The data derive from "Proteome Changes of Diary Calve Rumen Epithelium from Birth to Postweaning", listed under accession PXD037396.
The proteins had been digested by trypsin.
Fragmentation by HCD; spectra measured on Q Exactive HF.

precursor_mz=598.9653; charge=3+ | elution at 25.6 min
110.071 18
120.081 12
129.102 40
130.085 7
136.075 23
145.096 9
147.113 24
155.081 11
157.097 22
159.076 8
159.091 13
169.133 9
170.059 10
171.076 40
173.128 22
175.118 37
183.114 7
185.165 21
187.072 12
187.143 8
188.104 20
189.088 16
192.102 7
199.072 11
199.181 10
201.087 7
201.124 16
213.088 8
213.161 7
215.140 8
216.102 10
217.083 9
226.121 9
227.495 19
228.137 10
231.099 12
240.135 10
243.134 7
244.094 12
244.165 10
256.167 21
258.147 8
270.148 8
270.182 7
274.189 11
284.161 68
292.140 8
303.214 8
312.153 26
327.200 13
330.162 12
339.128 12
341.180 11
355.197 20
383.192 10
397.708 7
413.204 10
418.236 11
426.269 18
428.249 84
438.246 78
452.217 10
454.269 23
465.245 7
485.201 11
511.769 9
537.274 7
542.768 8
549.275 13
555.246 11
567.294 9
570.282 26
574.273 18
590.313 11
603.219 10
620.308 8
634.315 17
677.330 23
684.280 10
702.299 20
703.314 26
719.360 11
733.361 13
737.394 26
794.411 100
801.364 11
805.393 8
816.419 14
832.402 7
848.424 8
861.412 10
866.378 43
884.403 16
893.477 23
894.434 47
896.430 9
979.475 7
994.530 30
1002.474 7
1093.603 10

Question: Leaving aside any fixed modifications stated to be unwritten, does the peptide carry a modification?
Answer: The answer is no.

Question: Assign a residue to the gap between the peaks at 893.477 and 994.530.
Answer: Delta = 101.053; match: threonine (T) (residue mass 101.048).

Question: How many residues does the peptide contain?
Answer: A total of 18 residues.

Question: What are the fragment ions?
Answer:
y1 +K 147.113
y4 +PGH 438.246
y5 +E 567.294
y7 +GL 737.394
y8 +G 794.411
y8^2 397.708
y9 +V 893.477
y10 +T 994.530
y11 +V 1093.603
y17^2 848.424
b2 +VG 157.097
b7 702.299
b8 +V 801.364
y1-NH3 130.085
y5-H2O 549.275
b6-H2O 555.246
b7-H2O 684.280
b9-H2O 884.403
a2 129.102
internal TVG-H2O 240.135
internal GGE 244.094
internal TVG 258.147
internal PGH 292.140
internal VGGL 327.200
immonium H 110.071

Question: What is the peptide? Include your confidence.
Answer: VGGEETEVTVGGLEPGHK
Chance of being right: 0.99

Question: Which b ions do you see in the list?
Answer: b2, b7 and b8.